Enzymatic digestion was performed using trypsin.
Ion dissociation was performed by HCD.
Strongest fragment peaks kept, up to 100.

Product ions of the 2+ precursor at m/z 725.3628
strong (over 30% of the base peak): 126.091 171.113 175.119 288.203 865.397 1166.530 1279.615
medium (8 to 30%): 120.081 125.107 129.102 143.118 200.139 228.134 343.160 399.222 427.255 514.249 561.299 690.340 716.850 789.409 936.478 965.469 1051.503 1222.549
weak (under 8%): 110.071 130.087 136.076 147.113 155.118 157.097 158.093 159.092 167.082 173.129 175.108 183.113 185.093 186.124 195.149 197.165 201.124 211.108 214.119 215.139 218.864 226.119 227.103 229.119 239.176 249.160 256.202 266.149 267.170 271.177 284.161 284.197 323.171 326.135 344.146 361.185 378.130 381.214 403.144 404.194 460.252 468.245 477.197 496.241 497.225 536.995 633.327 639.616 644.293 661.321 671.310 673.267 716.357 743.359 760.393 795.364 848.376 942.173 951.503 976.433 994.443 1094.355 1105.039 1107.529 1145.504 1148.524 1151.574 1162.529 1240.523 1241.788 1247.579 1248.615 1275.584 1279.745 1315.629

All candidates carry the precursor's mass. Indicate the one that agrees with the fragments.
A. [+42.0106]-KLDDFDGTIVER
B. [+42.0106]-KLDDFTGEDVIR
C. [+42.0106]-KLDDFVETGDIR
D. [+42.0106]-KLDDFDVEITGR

C fits best. Matches (b and y ions) = 11 for A, 13 for B, 17 for C and 11 for D.

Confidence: 0.99
Assigned peaks:
* 120.081 = immonium F
* 143.118 = a1
* 158.093 = y1-NH3
* 171.113 = b1
* 175.119 = y1
* 201.124 = int. LD-CO
* 229.119 = int. LD
* 256.202 = a2
* 267.170 = b2-NH3
* 271.177 = y2-NH3
* 284.197 = b2
* 288.203 = y2
* 344.146 = int. LDD
* 378.130 = int. DDF
* 381.214 = b3-H2O
* 399.222 = b3
* 403.144 = int. ETGD
* 460.252 = y4
* 477.197 = int. DDFV
* 496.241 = b4-H2O
* 497.225 = b4-NH3
* 514.249 = b4
* 561.299 = y5
* 633.327 = a5
* 644.293 = b5-NH3
* 661.321 = b5
* 690.340 = y6
* 716.357 = precursor-H2O++
* 716.850 = precursor-NH3++
* 743.359 = b6-NH3
* 760.393 = b6
* 789.409 = y7
* 936.478 = y8
* 1051.503 = y9
* 1145.504 = b10-NH3
* 1148.524 = y10-H2O
* 1162.529 = b10
* 1166.530 = y10
* 1279.615 = y11